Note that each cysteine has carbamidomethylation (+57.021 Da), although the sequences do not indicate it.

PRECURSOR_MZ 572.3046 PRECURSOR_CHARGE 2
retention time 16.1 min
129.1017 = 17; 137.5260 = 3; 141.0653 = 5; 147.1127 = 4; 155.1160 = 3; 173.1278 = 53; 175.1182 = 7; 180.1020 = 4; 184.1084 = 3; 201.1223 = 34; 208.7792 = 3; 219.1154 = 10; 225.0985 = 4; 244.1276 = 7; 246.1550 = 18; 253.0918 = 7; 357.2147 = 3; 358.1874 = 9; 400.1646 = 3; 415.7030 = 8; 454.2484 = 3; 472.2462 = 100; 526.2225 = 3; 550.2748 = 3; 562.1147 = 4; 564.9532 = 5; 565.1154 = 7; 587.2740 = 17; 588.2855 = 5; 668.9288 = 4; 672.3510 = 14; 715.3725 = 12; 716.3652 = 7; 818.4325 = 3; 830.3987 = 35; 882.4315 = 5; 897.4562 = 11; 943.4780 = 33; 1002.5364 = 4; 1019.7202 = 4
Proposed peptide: SIIDKDPEAR
Reliability: 0.99
Error: +1.3 ppm
Bonds covered: 7 of 9
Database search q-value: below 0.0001
Protein: MTOR-associated protein MEAK7 (eak-7, Q21342)
Taxon: Caenorhabditis elegans
Residues whose order the peaks leave open: S1-I2, P7-E8
Fragment assignments: 472.2462 -> y(4); 173.1278 -> a(2); 830.3987 -> y(7); 201.1223 -> b(2); 943.4780 -> y(8); 246.1550 -> y(2); 587.2740 -> y(5); 672.3510 -> b(6); 715.3725 -> y(6); 358.1874 -> y(6)²⁺; 415.7030 -> y(7)²⁺; 175.1182 -> y(1); 244.1276 -> int DK

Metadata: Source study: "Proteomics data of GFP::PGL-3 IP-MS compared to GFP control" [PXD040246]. Sample from Caenorhabditis elegans. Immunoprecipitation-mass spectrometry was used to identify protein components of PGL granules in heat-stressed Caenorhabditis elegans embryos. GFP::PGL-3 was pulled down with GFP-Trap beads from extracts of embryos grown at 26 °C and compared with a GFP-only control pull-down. Conditions of this sample: material: embryos; treatment: heat stress (26 °C); extract: GFP-Trap immunoprecipitation. Enzyme: trypsin. Acquired on Orbitrap Exploris 480 with HCD.